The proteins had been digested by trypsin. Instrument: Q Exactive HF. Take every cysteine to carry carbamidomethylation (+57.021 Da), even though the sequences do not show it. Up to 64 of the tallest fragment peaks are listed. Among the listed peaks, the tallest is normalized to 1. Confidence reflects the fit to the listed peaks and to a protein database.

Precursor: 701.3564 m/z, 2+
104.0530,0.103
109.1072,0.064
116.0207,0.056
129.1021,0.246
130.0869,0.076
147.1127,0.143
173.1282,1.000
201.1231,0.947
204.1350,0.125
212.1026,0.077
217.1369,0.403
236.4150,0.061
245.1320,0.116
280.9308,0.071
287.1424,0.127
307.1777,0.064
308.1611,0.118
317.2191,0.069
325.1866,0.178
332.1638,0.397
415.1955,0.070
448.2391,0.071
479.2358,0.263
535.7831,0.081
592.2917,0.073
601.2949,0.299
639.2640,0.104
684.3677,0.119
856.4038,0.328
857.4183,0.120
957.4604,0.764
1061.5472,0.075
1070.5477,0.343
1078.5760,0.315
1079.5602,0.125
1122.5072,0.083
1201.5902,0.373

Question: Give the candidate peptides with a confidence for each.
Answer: TVMITGDHVETAK, very high, 99%

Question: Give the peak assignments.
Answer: {"y1 +K": 147.1127, "y4 +ETA": 448.2391, "y6 +HV": 684.3677, "y9 +TGD": 957.4604, "y9(2+)": 479.2358, "y10 +I": 1070.5477, "y10(2+)": 535.7831, "y11 +M": 1201.5902, "y11(2+)": 601.2949, "b2 +TV": 201.1231, "b3 +M": 332.1638, "y1-18": 129.1021, "y1-17": 130.0869, "y11-18(2+)": 592.2917, "a2": 173.1282, "int MI-28": 217.1369, "int MI": 245.1320, "immonium M": 104.0530}